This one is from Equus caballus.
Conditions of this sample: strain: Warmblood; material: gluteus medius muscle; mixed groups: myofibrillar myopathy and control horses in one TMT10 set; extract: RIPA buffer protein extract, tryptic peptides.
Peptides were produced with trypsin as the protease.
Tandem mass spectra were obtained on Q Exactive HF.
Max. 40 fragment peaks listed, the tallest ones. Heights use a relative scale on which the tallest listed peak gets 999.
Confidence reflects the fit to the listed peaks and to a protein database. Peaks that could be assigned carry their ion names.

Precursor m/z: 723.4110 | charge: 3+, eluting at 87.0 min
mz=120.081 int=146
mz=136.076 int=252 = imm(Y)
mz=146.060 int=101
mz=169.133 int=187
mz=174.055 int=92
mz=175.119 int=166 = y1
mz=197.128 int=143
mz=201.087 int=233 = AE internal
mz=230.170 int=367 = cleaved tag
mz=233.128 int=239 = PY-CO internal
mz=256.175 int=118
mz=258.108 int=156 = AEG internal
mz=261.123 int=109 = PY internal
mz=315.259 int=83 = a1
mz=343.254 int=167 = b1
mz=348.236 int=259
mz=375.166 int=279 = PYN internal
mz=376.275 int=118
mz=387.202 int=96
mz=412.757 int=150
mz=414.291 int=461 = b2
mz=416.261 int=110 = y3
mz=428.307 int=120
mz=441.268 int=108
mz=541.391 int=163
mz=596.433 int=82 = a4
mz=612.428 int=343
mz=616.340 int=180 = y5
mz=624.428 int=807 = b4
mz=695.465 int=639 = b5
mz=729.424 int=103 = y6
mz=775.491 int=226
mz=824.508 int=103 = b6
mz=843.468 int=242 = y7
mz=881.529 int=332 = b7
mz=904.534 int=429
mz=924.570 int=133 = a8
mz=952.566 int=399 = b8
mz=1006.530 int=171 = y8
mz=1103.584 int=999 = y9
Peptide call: [+229.1629]-IAPLAEGALPYNLAELQR
Confidence: 99%
Calculated monoisotopic mass: 2167.2204 Da; Error: -4.2 ppm; Cleavages seen: 14 of 17; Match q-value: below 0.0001; Protein match: Solute carrier family 25 member 12 (SLC25A12, F6Z6J3); Protein's organism: Equus caballus